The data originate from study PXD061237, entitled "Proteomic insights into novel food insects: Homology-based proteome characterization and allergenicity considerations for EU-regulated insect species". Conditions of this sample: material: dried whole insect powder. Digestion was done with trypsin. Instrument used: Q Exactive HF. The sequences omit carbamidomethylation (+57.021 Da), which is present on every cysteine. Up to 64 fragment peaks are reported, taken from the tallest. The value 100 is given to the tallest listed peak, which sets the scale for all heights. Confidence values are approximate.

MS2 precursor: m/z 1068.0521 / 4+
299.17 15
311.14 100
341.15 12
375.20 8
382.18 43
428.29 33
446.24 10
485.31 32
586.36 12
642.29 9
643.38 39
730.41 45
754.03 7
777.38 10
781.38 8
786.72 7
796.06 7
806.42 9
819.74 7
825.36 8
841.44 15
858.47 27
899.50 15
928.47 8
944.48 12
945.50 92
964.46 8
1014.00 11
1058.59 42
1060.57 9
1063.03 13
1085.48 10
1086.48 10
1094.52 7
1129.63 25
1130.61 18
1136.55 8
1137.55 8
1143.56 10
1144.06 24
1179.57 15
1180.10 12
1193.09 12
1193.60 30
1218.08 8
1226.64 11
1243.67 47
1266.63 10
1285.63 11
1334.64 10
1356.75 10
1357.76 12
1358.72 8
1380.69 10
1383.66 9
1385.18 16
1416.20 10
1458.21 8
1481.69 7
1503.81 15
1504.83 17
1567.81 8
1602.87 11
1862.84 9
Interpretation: FYAPYPENPHSYPQAVKYTQWVVFINALSQSGTGPAIK
Confidence: highly likely
Modified residues: none
Molecular formula: C202H290N48O55
Calculated monoisotopic mass: 4268.1371 Da
Precursor error: +9.9 ppm
Matched intensity: 61%
Backbone bonds with an ion: 16 of 37
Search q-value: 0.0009
Observed mass: 4268.179 Da
Stretches of unproven order: F1-Y2, P4-Y5, P6-V22, P35-K38
Peak identities:
299.17 15 internal-QAV
311.14 100 b2
341.15 12 internal-PEN
375.20 8 internal-FIN
382.18 43 b3
428.29 33 y4
446.24 10 internal-FINA
485.31 32 y5
586.36 12 y6
642.29 9 b5
643.38 39 y7
730.41 45 y8
754.03 7 ?
777.38 10 ?
781.38 8 ?
786.72 7 ?
796.06 7 ?
806.42 9 ?
819.74 7 ?
825.36 8 ?
841.44 15 y9-NH3
858.47 27 y9
899.50 15 ?
928.47 8 y10-NH3
944.48 12 ?
945.50 92 y10
964.46 8 ?
1014.00 11 ?
1058.59 42 y11
1060.57 9 ?
1063.03 13 ?
1085.48 10 ?
1086.48 10 ?
1094.52 7 ?
1129.63 25 y12
1130.61 18 ?
1136.55 8 ?
1137.55 8 ?
1143.56 10 ?
1144.06 24 ?
1179.57 15 ?
1180.10 12 ?
1193.09 12 ?
1193.60 30 ?
1218.08 8 ?
1226.64 11 y13-NH3
1243.67 47 y13
1266.63 10 ?
1285.63 11 ?
1334.64 10 ?
1356.75 10 y14
1357.76 12 y14 isotope
1358.72 8 ?
1380.69 10 ?
1383.66 9 b23++
1385.18 16 ?
1416.20 10 ?
1458.21 8 ?
1481.69 7 ?
1503.81 15 y15
1504.83 17 ?
1567.81 8 ?
1602.87 11 y16
1862.84 9 ?